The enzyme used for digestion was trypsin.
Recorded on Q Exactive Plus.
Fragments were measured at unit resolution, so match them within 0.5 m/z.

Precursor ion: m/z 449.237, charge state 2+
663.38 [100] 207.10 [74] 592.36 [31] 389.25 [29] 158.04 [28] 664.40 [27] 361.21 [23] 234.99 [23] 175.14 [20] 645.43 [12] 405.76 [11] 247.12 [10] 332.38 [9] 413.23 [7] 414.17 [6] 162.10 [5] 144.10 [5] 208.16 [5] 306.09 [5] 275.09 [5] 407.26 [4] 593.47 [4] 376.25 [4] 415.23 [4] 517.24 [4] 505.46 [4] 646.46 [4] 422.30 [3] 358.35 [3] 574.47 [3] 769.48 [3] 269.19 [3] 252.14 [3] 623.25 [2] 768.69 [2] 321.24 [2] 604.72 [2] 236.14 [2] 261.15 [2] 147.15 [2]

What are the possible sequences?
1) SFASETKK (0.99)

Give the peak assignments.
147.15 = y(1); 275.09 = y(2); 376.25 = y(3); 592.36 = y(5); 663.38 = y(6); 332.38 = y(6)^2; 405.76 = y(7)^2; 234.99 = b(2); 306.09 = b(3); 623.25 = b(6); 207.10 = a(2); 593.47 = y(5) M+1; 664.40 = y(6) M+1

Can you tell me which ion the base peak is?
What appears at m/z 663.38 is y(6), namely the last 6 residues (ASETKK), charge 1+.